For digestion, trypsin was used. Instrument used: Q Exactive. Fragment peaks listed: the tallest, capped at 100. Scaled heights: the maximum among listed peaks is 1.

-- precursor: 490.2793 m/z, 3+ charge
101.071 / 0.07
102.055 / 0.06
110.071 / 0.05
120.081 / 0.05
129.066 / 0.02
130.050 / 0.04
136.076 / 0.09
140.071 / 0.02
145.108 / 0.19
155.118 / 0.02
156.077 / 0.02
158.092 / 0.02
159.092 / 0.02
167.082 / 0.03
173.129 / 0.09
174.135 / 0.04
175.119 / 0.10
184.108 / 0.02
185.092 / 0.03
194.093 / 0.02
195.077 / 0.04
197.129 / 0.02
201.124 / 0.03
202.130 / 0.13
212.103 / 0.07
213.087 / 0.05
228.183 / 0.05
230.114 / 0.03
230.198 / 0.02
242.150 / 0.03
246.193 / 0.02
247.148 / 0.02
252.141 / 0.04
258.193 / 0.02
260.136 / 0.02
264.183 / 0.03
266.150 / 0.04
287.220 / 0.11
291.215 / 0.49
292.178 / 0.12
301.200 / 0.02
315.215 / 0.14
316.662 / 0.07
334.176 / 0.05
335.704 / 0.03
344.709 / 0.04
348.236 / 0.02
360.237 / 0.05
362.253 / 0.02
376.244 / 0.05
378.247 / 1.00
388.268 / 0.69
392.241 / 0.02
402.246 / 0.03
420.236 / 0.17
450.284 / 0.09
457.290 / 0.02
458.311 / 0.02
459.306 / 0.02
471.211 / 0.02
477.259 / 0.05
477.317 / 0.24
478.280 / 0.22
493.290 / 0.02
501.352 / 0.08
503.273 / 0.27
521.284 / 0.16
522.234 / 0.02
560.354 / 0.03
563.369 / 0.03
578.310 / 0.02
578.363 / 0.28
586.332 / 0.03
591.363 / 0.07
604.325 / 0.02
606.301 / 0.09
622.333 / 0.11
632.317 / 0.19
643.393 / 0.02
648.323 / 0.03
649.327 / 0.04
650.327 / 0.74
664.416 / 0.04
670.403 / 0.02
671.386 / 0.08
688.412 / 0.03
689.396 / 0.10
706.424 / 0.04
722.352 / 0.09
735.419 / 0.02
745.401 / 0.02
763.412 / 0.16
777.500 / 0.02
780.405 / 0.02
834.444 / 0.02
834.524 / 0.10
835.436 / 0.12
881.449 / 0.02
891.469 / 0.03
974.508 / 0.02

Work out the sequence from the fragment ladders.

Precursor: m/z 490.2793; charge: 3+; neutral mass: 1467.816 Da.

Here is the y series, read from the C-terminus and starting from water plus a proton (19.018):
y1 291.215: +272.197 = K(+144.10)
y2 378.247: +87.032 = S
y3 477.317: +99.070 = V
y4 578.363: +101.046 = T
y5 706.424: +128.061 = Q
Difference between MH+ and the last y ion: 762.40 = a gap of unknown composition

Beginning at a proton (1.007), read the b ions from the N-terminus:
b1 292.178: +291.171 = F with the terminal +144.10
b2 420.236: +128.058 = Q
b3 521.284: +101.048 = T
b4 650.327: +129.043 = E
b5 763.412: +113.085 = L/I
b6 891.469: +128.057 = Q

The spectrum is assigned to (itraq4)-FQTEIQTVSK(itraq4), calculated mass 1467.818 Da. Caveat: nothing in these steps tells L from I.

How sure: high
Fragment matches: 101.07 -> imm(Q); 102.06 -> imm(E); 120.08 -> imm(F); 145.11 -> intact tag; 173.13 -> internal TV-CO; 201.12 -> internal TV; 212.10 -> internal QT-H2O; 230.11 -> internal QT; 242.15 -> internal IQ; 264.18 -> a1; 291.22 -> y1; 292.18 -> b1; 344.71 -> y5-H2O++; 360.24 -> y2-H2O; 378.25 -> y2; 392.24 -> a2; 420.24 -> b2; 459.31 -> y3-H2O; 477.32 -> y3; 493.29 -> a3; 503.27 -> b3-H2O; 521.28 -> b3; 560.35 -> y4-H2O; 578.36 -> y4; 622.33 -> a4; 632.32 -> b4-H2O; 650.33 -> b4; 688.41 -> y5-H2O; 689.40 -> y5-NH3; 706.42 -> y5; 735.42 -> a5; 745.40 -> b5-H2O; 763.41 -> b5; 891.47 -> b6; 974.51 -> b7-H2O